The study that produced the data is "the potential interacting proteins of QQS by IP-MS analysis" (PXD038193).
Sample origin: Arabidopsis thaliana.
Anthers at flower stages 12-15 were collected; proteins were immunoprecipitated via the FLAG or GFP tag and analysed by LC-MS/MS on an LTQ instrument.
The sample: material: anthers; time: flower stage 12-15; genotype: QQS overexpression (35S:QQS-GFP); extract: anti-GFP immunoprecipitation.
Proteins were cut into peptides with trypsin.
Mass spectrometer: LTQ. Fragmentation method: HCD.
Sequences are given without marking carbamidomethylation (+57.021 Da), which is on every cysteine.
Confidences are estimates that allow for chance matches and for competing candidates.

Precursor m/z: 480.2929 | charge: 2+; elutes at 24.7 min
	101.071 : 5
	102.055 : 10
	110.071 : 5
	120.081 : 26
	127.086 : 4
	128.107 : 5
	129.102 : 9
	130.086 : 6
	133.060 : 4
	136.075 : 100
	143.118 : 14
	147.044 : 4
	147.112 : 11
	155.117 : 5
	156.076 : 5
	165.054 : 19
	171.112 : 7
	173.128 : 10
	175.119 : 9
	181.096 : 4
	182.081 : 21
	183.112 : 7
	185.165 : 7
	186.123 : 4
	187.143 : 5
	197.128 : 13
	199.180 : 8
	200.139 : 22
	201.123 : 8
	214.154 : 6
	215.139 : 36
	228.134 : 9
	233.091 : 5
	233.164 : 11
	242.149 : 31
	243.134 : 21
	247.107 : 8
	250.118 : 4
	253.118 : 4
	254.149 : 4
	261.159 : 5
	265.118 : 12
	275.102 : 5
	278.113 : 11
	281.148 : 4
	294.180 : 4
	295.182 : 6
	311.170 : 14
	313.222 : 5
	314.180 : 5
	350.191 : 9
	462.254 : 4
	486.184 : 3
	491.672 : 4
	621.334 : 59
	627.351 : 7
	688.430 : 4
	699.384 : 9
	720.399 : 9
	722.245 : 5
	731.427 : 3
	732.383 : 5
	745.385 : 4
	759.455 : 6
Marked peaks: {"y1": 147.112, "y4": 462.254, "y7": 759.455, "b2": 201.123, "y1-H2O": 129.102, "y1-NH3": 130.086, "b2-H2O": 183.112, "b3-H2O": 254.149, "a2": 173.128, "immonium E": 102.055}
Leading candidate: VTALISEVK - probable
Calculated monoisotopic mass: 958.5699 Da
Bonds covered: 3 of 8
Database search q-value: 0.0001
Neutral mass: 958.571 Da
Order not fixed by the main ion series: V1-T2, A3-I5, S6-V8